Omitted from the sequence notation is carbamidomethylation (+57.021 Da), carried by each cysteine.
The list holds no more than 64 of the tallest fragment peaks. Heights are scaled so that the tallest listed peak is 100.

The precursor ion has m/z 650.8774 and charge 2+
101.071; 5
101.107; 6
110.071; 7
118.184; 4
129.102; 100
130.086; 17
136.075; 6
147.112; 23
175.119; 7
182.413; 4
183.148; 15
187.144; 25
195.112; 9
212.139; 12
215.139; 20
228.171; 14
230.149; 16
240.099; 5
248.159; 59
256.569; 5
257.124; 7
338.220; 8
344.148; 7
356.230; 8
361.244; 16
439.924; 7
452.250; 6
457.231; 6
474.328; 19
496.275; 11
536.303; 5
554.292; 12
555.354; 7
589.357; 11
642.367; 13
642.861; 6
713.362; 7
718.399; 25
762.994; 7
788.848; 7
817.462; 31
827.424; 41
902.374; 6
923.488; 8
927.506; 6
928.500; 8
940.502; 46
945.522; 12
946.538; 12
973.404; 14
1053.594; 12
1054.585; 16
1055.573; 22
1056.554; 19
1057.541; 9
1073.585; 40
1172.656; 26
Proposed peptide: KVQQVEDLLTK - secure, 99%
Cleavages seen: 10 of 10
Measured neutral mass: 1299.740 Da
Stretches of unproven order: none
Fragment matches: 101.071 = imm(Q) | 101.107 = a1 | 129.102 = y1-18 | 130.086 = y1-17 | 147.112 = y1 | 187.144 = LT-28 internal | 215.139 = LT internal | 228.171 = b2 | 230.149 = y2-18 | 248.159 = y2 | 257.124 = QQ internal | 338.220 = b3-18 | 356.230 = b3 | 361.244 = y3 | 457.231 = VEDL internal | 474.328 = y4 | 589.357 = y5 | 642.367 = precursor-17^2 | 718.399 = y6 | 817.462 = y7 | 827.424 = b7 | 923.488 = b8-17 | 927.506 = y8-18 | 928.500 = y8-17 | 940.502 = b8 | 945.522 = y8 | 1053.594 = b9 | 1055.573 = y9-18 | 1056.554 = y9-17 | 1073.585 = y9 | 1172.656 = y10

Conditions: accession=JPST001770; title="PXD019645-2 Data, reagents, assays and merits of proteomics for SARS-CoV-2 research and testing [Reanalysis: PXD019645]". The protease used was trypsin. Instrument: Orbitrap Fusion Lumos.